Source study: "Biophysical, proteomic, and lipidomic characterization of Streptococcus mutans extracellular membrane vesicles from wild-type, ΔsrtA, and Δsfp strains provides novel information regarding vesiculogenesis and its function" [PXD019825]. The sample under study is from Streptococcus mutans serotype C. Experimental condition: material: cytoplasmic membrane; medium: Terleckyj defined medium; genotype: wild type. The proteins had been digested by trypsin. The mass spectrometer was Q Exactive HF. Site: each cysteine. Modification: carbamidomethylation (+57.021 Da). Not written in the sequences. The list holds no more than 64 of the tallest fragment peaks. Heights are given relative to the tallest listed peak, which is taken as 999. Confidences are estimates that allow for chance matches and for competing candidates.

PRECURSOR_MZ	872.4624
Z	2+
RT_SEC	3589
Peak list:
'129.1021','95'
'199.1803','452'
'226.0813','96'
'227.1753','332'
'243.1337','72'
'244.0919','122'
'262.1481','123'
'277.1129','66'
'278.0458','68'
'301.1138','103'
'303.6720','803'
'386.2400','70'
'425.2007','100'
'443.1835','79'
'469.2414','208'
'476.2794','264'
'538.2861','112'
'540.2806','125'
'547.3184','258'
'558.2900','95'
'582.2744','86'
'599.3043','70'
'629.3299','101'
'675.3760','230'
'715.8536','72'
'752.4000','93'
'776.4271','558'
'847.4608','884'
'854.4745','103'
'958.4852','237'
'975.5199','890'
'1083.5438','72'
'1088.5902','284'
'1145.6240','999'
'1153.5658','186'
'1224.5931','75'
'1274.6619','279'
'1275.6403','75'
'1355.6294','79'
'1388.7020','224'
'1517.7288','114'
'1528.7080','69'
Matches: {"LLENEGLQATQATISR": "99%"}
Mods: none
Molecular formula: C73H126N22O27
Mass error: -3.5 ppm
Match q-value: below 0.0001
Taxon: Streptococcus mutans
Precursor neutral mass: 1742.910 Da
Stretches of unproven order: T13-I14, S15-R16
Ion assignments: 199.1803 [a2], 226.0813 [internal EN-H2O], 227.1753 [b2], 243.1337 [internal LE], 244.0919 [internal EN], 262.1481 [y2], 301.1138 [internal NEG], 476.2794 [y4], 547.3184 [y5], 582.2744 [b5-NH3], 599.3043 [b5], 629.3299 [y12-NH3^2], 675.3760 [y6], 776.4271 [y7], 847.4608 [y8], 958.4852 [y9-NH3], 975.5199 [y9], 1088.5902 [y10], 1145.6240 [y11], 1274.6619 [y12], 1388.7020 [y13], 1517.7288 [y14]